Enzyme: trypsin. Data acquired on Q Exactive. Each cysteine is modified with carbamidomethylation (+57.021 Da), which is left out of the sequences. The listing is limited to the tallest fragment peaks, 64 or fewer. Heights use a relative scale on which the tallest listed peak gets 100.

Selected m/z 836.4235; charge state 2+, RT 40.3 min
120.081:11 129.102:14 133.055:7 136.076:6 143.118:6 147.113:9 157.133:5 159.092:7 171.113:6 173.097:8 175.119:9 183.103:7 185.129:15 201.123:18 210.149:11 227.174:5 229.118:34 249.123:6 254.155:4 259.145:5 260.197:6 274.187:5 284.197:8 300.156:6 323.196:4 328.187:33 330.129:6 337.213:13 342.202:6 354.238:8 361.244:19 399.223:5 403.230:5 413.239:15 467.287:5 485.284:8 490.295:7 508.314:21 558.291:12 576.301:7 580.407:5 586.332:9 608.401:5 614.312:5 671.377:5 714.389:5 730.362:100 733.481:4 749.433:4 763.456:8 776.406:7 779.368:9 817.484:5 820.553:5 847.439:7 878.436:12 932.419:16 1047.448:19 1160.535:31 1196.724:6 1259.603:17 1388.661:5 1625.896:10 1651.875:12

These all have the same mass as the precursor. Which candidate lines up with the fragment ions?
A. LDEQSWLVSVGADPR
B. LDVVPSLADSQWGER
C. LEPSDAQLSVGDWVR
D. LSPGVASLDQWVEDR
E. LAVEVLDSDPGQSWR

LAVEVLDSDPGQSWR (E).

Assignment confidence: secure, 99%
Ion assignments: y1 +R 175.119, y6 730.362, y8 +SD 932.419, y9 +D 1047.448, y10 +L 1160.535, y11 +V 1259.603, b2 +LA 185.129, b3 +V 284.197, b4 +E 413.239, a2 157.133, internal AVE 300.156, internal VEV 328.187, internal EVL 342.202, internal AVEV 399.223, W immonium 159.092